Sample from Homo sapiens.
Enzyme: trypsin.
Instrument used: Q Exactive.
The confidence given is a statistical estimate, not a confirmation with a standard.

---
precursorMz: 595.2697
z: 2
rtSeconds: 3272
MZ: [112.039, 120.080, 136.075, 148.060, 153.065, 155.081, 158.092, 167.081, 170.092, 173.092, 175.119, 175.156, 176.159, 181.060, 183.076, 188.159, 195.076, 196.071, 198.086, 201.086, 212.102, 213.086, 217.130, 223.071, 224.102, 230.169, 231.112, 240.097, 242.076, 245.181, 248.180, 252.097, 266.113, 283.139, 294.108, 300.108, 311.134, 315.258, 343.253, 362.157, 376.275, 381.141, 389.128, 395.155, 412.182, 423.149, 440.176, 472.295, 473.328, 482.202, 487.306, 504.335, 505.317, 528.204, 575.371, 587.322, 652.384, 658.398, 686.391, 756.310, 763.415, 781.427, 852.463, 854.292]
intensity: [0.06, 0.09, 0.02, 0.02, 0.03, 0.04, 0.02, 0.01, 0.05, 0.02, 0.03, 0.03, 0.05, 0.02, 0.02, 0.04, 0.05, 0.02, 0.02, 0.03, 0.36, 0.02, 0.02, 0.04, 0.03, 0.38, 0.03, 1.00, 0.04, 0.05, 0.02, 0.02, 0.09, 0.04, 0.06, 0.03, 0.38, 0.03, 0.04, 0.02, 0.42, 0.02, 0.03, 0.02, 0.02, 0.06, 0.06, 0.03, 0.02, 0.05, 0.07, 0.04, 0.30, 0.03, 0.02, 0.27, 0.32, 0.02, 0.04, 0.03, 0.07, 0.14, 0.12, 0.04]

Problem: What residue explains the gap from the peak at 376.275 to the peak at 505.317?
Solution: The two peaks differ by 129.042; this matches glutamate (E), residue mass 129.043.

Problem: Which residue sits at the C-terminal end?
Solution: K, lysine.

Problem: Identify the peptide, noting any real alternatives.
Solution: (ac)-S(ph)QAEFEK(tmt)
Match confidence: 99%

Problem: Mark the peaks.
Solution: 120.080 -> immonium F, 173.092 -> AE-CO internal, 183.076 -> AE-H2O internal, 201.086 -> AE internal, 230.169 -> tag ion, 240.097 -> b2-H3PO4, 311.134 -> b3-H3PO4, 376.275 -> y1, 440.176 -> b4-H3PO4, 487.306 -> y2-H2O, 505.317 -> y2, 652.384 -> y3, 763.415 -> y4-H2O, 781.427 -> y4, 852.463 -> y5

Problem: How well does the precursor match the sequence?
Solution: m/z calculated: 595.2706. Resulting error: -1.5 ppm.

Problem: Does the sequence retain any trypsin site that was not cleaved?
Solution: None were missed.

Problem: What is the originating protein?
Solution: Acyl-CoA-binding protein (DBI, P07108), residues 2 to 8.